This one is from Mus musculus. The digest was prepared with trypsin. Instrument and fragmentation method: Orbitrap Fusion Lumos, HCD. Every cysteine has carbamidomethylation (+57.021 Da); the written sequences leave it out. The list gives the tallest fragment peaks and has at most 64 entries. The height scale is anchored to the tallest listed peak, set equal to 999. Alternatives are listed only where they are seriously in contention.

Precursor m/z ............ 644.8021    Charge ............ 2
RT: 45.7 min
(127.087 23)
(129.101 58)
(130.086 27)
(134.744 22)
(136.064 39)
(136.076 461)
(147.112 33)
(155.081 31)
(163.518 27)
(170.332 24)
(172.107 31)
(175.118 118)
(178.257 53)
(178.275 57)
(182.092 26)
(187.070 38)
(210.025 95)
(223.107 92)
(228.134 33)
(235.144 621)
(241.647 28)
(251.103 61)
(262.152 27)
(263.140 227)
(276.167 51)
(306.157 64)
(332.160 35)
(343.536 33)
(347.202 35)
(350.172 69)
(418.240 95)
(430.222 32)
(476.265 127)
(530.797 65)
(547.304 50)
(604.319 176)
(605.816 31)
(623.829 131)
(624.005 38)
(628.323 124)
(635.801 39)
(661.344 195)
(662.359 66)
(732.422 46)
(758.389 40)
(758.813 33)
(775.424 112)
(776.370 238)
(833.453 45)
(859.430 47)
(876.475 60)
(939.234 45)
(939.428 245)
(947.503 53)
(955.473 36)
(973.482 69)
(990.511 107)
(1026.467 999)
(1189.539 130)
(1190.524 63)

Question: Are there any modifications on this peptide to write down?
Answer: No modifications to list.

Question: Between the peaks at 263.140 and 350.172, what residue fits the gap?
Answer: Observed 87.032, residue mass 87.032, matched to serine (S).

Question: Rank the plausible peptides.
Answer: VYSYDNAGIMR (confidence 0.99)

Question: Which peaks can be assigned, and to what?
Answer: 175.118 (y1), 306.157 (y2), 476.265 (y4), 547.304 (y5), 661.344 (y6), 776.370 (y7), 939.428 (y8), 1026.467 (y9), 1189.539 (y10), 263.140 (b2), 350.172 (b3), 332.160 (b3-H2O), 235.144 (a2), 635.801 (prec-H2O^2), 223.107 (int. YS-CO), 251.103 (int. YS), 136.076 (imm Y)

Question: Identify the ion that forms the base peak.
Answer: At m/z 1026.467: y9, corresponding to the last 9 residues (SYDNAGIMR), charge 1+.

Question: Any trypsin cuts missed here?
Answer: The peptide contains none.